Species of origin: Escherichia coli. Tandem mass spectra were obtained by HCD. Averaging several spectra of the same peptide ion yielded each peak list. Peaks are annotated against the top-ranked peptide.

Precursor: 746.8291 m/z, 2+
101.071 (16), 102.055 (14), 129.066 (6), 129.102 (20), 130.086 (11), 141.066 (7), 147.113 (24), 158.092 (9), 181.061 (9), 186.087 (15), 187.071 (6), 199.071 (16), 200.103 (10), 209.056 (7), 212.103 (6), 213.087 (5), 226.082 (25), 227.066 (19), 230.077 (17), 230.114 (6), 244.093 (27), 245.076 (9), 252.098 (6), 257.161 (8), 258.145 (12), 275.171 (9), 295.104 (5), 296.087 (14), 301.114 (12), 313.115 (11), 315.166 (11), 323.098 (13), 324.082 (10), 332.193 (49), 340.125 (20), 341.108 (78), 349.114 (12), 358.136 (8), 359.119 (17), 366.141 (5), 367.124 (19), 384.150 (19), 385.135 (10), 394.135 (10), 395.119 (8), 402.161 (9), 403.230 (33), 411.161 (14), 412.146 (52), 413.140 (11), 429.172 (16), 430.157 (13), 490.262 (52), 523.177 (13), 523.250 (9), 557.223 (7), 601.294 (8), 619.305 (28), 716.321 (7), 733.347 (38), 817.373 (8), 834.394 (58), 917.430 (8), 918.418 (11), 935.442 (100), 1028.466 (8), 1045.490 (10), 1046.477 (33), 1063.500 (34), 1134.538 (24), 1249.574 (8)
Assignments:
y1: 147.113
y2: 275.171
y3: 332.193
y4: 403.230
y5: 490.262
y6: 619.305
y7: 733.347
y8: 834.394
y9: 935.442
y10: 1063.500
y11: 1134.538
y12: 1249.574
b2: 244.093
b3: 359.119
b4: 430.157
y1-H2O: 129.102
y1-NH3: 130.086
y2-H2O: 257.161
y2-NH3: 258.145
y3-NH3: 315.166
y6-H2O: 601.294
y7-NH3: 716.321
y8-NH3: 817.373
y9-H2O: 917.430
y9-NH3: 918.418
y10-H2O: 1045.490
y10-NH3: 1046.477
y10-H2O²⁺: 523.250
b2-H2O: 226.082
b2-NH3: 227.066
b3-H2O: 341.108
b4-H2O: 412.146
a1: 102.055
a4: 402.161
internal AG: 129.066
internal GQ-CO: 158.092
internal GQ: 186.087
internal N[Deamidated]A: 187.071
internal AQ: 200.103
internal QT-H2O: 212.103
internal NN[Deamidated]: 230.077
internal QT: 230.114
internal NN[Deamidated]A: 301.114
internal NN[Deamidated]AQ: 429.172
imm Q: 101.071
Leading candidate: ENN[Deamidated]AQTTNESAGQK, fairly confident; or EN[Deamidated]NAQTTNESAGQK, doubtful
The doubt is over which residue is modified.
Share of listed intensity explained: 78%; Cleavages seen: 12 of 13; Source protein: Osmotically-inducible protein Y (osmY, P0AFH8); Protein positions: 29-42; Species: Escherichia coli